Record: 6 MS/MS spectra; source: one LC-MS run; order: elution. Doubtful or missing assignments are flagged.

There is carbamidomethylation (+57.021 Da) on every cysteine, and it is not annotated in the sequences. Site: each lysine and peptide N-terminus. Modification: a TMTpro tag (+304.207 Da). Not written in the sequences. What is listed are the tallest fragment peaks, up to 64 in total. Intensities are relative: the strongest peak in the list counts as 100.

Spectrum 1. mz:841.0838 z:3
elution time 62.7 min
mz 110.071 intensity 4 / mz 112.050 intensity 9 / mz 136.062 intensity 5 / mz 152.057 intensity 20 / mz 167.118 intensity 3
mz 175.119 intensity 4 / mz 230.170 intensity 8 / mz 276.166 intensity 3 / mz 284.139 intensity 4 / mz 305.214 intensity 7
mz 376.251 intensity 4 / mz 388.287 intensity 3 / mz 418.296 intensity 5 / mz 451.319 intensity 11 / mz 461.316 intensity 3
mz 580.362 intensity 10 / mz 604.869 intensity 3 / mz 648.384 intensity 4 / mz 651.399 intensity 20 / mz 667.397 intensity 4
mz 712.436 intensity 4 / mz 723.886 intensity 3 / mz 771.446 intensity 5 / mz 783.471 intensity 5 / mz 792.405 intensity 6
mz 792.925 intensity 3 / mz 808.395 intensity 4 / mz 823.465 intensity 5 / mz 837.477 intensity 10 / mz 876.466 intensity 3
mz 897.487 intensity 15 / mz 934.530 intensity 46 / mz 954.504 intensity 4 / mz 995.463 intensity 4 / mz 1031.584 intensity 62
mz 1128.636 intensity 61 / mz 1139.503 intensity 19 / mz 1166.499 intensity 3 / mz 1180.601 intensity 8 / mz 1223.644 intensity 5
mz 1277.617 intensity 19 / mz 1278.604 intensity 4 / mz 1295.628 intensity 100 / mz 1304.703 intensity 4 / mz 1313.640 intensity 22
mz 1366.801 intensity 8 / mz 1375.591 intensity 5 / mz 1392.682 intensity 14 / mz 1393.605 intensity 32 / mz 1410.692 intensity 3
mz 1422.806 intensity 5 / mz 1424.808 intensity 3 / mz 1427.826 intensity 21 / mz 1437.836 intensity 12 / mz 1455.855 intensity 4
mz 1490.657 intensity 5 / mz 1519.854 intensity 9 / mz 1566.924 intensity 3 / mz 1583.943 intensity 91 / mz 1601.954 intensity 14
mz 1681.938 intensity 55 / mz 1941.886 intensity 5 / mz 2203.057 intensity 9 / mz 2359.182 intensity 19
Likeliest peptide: RHS(+79.97)TEGPEDPPPWAEK [0.90]; or RHST(+79.97)EGPEDPPPWAEK [0.05]
Molecular formula: C96[13C]14H168N25[15N]4O36P
Fragment matches for the first candidate: 451.32: y1, 580.36: y2, 651.40: y3, 837.48: y4, 934.53: y5, 1031.58: y6, 1128.64: y7, 461.32: b1, 995.46: b5, 1393.61: b9, 1490.66: b10, 1941.89: b14, 667.40: b3-H3PO4, 897.49: b5-H3PO4, 954.50: b6-H3PO4, 1180.60: b8-H3PO4, 1295.63: b9-H3PO4, 1375.59: b9-H2O, 1392.68: b10-H3PO4, 284.14: internal PW, 110.07: imm(H), 305.21: whole tag

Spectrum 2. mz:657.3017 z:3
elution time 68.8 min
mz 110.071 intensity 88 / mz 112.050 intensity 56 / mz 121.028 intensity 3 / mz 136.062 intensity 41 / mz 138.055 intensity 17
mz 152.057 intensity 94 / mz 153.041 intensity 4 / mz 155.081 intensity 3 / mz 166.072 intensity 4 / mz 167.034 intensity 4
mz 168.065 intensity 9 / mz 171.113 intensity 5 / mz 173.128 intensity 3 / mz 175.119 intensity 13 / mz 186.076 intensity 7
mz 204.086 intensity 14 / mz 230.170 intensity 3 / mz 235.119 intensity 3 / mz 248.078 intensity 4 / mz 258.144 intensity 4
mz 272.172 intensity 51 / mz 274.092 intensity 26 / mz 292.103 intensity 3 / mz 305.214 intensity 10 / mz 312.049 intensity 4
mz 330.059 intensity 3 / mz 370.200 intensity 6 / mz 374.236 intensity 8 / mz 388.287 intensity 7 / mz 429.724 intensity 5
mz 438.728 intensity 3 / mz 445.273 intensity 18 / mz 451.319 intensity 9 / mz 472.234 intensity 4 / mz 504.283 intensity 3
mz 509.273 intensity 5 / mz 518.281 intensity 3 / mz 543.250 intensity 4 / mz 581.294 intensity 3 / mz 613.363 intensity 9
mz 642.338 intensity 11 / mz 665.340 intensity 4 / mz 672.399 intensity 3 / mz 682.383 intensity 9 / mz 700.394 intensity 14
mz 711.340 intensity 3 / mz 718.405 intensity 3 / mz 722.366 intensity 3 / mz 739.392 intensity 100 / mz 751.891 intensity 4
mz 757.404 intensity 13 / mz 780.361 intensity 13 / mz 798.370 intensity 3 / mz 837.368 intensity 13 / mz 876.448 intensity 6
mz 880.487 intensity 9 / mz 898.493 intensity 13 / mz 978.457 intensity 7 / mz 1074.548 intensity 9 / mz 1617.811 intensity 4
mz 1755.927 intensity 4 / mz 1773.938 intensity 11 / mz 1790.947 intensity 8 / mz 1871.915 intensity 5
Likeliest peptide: S(+79.97)APASPTHPGLMS(+79.97)PR [0.99]
Molecular formula: C72[13C]7H131N21[15N]2O29P2S
Fragment matches: 175.12: y1, 272.17: y2, 837.37: y7, 543.25: b2, 711.34: b4, 798.37: b5, 472.23: y4-H3PO4, 642.34: y6-H3PO4, 739.39: y7-H3PO4, 370.20: y7-H3PO4^2, 876.45: y8-H3PO4, 438.73: y8-H3PO4^2, 1074.55: y10-H3PO4, 581.29: y11-H3PO4^2, 665.34: y13-H3PO4^2, 445.27: b2-H3PO4, 613.36: b4-H3PO4, 700.39: b5-H3PO4, 780.36: b5-H2O, 898.49: b7-H3PO4, 978.46: b7-H2O, 518.28: b8-H3PO4^2, 155.08: internal PG, 171.11: internal GL, 235.12: internal HP, 110.07: imm(H), 305.21: whole tag

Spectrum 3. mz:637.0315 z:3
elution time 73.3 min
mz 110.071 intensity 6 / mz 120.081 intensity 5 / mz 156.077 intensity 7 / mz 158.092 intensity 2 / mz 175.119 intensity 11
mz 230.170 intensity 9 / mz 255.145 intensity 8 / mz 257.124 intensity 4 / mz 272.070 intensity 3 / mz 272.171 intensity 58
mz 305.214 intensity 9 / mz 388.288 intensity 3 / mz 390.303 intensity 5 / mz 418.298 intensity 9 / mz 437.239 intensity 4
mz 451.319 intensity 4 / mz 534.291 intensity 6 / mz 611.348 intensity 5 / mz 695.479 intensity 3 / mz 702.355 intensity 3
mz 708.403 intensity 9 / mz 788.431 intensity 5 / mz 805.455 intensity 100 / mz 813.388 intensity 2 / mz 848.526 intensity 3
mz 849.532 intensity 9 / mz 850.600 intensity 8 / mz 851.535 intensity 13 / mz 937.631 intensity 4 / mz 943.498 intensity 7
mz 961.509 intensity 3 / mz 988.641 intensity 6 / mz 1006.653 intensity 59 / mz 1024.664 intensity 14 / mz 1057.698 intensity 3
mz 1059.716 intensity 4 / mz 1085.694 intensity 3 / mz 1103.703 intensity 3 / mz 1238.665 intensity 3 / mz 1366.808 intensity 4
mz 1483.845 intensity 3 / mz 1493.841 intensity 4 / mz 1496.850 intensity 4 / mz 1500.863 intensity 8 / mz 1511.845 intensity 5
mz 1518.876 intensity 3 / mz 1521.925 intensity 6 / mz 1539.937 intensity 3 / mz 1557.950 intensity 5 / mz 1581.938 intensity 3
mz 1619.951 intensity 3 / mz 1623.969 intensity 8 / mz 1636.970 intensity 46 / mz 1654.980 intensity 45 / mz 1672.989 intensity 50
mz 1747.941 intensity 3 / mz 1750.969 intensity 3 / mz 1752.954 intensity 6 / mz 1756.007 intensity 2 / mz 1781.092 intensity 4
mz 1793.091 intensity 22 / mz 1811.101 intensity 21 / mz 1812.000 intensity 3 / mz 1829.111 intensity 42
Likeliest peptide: LKSS(+79.97)PPPLEPR [0.98]
Molecular formula: C71[13C]14H144N17[15N]4O25P
Fragment matches: 175.12: y1, 272.17: y2, 611.35: y5, 708.40: y6, 805.46: y7, 418.30: b1, 850.60: b2, 937.63: b3, 158.09: y1-NH3, 255.15: y2-NH3, 788.43: y7-NH3, 961.51: y9-H3PO4, 1006.65: b4-H3PO4, 1103.70: b5-H3PO4, 1539.94: b9-H3PO4, 390.30: a1, 437.24: internal PPLE, 534.29: internal PPPLE, 305.21: whole tag

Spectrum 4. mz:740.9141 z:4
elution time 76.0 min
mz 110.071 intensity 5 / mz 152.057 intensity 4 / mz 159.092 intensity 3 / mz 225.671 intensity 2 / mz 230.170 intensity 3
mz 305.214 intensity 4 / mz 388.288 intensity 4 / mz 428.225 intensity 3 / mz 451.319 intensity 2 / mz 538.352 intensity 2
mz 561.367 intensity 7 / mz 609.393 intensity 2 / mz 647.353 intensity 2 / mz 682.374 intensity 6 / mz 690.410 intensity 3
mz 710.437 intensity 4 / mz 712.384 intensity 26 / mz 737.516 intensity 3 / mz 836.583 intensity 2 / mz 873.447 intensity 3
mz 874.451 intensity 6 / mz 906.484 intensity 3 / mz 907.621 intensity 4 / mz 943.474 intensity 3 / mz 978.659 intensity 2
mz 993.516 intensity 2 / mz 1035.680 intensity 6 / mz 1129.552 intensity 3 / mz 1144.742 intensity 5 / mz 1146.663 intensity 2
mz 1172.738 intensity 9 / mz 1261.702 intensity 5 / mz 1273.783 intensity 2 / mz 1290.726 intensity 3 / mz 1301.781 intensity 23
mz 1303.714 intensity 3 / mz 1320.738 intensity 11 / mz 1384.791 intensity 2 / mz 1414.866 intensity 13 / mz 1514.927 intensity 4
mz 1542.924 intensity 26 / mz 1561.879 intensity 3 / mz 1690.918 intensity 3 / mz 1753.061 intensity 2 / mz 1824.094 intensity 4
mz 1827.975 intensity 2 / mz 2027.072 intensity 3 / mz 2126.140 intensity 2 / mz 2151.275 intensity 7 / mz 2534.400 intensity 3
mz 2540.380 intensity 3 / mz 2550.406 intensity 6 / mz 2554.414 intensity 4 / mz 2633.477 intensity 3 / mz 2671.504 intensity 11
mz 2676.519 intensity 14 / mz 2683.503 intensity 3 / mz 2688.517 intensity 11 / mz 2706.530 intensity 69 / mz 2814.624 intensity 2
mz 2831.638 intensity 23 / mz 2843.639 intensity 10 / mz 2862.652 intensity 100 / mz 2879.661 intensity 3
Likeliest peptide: KVAAGHELQPLAIVDQRPS(+79.97)SR [0.60]; or KVAAGHELQPLAIVDQRPSS(+79.97)R [0.40]
Fragment matches for the first candidate: 737.52: b1, 836.58: b2, 907.62: b3, 978.66: b4, 1035.68: b5, 1172.74: b6, 1301.78: b7, 1414.87: b8, 1542.92: b9, 1753.06: b11, 1824.09: b12, 2151.28: b15, 428.23: y4-H3PO4, 712.38: y6-H3PO4, 1320.74: y12-H3PO4, 1561.88: y14-H3PO4, 1690.92: y15-H3PO4, 1827.98: y16-H3PO4, 2027.07: y19-H3PO4, 2126.14: y20-H3PO4, 1144.74: a6, 1273.78: a7, 1514.93: a9, 110.07: imm(H), 305.21: whole tag

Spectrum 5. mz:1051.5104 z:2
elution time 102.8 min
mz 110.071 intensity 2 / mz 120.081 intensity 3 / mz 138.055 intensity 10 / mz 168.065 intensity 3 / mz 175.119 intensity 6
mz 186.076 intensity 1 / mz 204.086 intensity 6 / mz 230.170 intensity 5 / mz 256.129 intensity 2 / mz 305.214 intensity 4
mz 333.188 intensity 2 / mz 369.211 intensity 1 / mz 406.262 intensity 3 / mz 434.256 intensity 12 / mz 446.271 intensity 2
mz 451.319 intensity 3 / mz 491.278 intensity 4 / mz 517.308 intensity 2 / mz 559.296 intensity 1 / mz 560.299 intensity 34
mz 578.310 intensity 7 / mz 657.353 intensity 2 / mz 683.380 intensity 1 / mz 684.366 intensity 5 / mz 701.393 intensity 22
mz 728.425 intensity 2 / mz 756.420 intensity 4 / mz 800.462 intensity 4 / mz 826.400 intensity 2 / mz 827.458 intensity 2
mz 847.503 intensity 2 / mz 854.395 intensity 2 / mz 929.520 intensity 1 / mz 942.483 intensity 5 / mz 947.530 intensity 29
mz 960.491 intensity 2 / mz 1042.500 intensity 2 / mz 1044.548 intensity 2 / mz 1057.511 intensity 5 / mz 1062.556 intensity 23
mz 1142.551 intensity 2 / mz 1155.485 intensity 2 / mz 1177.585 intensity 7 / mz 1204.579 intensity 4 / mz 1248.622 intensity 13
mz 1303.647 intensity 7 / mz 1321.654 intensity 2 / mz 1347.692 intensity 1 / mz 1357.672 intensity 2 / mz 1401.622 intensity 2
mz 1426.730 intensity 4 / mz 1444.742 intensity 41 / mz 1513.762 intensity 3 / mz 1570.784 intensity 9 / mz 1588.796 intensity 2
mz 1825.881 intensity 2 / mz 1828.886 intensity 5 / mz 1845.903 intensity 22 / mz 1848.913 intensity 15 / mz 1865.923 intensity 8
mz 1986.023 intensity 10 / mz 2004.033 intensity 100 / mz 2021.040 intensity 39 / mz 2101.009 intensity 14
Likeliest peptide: EGS(+79.97)PVADDFVPSALGTR [0.99]
Molecular formula: C82[13C]7H142N21[15N]2O33P
Fragment matches: 175.12: y1, 333.19: y3, 446.27: y4, 517.31: y5, 701.39: y7, 800.46: y8, 947.53: y9, 1062.56: y10, 1177.59: y11, 1248.62: y12, 1347.69: y13, 1444.74: y14, 434.26: b1, 491.28: b2, 854.40: b5, 1155.49: b8, 1401.62: b10, 683.38: y7-H2O, 684.37: y7-NH3, 929.52: y9-H2O, 1044.55: y10-H2O, 1426.73: y14-H2O, 1513.76: y15-H3PO4, 1570.78: y16-H3PO4, 560.30: b3-H3PO4, 657.35: b4-H3PO4, 756.42: b5-H3PO4, 827.46: b6-H3PO4, 942.48: b7-H3PO4, 1057.51: b8-H3PO4, 1204.58: b9-H3PO4, 1303.65: b10-H3PO4, 406.26: a1, 826.40: a5, 1042.50: parent-H2O^2, 256.13: internal PSA, 369.21: internal PSAL, 120.08: imm(F), 305.21: whole tag

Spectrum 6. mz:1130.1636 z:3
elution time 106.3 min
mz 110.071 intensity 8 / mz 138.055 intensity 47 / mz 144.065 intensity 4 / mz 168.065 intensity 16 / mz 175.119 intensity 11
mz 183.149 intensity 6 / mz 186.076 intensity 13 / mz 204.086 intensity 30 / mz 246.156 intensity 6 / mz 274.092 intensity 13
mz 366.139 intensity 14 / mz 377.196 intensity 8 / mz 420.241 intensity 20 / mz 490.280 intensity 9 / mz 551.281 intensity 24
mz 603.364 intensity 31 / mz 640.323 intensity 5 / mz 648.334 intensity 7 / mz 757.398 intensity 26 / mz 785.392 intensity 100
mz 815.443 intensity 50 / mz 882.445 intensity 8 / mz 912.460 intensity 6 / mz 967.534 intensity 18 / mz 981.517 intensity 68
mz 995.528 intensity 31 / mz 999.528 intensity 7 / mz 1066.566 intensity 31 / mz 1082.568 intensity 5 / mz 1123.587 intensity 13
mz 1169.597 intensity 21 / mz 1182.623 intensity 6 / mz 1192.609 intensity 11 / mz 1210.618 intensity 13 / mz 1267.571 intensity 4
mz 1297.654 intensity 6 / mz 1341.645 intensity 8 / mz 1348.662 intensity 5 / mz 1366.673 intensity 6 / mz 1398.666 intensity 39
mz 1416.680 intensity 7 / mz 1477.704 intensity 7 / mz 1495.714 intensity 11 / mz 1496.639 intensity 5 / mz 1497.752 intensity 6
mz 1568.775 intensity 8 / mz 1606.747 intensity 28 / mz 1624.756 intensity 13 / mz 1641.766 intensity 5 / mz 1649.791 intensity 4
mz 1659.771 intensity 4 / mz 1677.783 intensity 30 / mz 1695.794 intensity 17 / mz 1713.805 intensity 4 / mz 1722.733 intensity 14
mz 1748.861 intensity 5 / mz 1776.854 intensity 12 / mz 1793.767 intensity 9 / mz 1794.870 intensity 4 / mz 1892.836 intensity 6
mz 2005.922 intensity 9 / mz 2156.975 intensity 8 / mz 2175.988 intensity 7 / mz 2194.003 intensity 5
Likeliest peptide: DMPHPLAGSSS(+79.97)EEAVGGDSTPS(+79.97)PDLLMAR [0.40]; or DMPHPLAGSS(+79.97)SEEAVGGDSTPS(+79.97)PDLLMAR [0.35]; or DMPHPLAGSSS(+79.97)EEAVGGDST(+79.97)PSPDLLMAR [0.10]; or DMPHPLAGSS(+79.97)SEEAVGGDST(+79.97)PSPDLLMAR [0.10]
Fragment matches for the first candidate: 175.12: y1, 246.16: y2, 377.20: y3, 490.28: y4, 603.36: y5, 815.44: y7, 1267.57: y11, 1496.64: y14, 420.24: b1, 551.28: b2, 648.33: b3, 785.39: b4, 882.45: b5, 995.53: b6, 1066.57: b7, 1123.59: b8, 1210.62: b9, 1297.65: b10, 1722.73: b13, 1793.77: b14, 1892.84: b15, 981.52: y9-H3PO4, 1082.57: y10-H3PO4, 1169.60: y11-H3PO4, 1341.65: y13-H3PO4, 1398.67: y14-H3PO4, 1568.78: y16-H3PO4, 1192.61: b9-H2O, 640.32: b10-H2O^2, 1366.67: b11-H3PO4, 1495.71: b12-H3PO4, 1624.76: b13-H3PO4, 1695.79: b14-H3PO4, 1794.87: b15-H3PO4, 757.40: a4, 967.53: a6, 1182.62: a9, 110.07: imm(H)

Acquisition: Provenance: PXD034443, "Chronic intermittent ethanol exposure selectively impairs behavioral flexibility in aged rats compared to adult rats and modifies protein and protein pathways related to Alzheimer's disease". The sample was sourced from Rattus norvegicus. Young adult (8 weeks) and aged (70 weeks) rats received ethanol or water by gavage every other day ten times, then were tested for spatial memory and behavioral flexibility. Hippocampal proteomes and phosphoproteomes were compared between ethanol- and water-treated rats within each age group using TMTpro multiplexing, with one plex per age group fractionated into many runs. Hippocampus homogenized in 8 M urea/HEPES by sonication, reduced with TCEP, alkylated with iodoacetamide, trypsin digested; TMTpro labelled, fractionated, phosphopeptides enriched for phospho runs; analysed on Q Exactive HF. Sample details: material: hippocampus; time: young adult (8 weeks old at start); extract: phosphopeptide enrichment; tmt mix: ethanol gavage and water gavage rats; fraction: 10. The digest was prepared with trypsin. What were the spectra measured on? Q Exactive HF.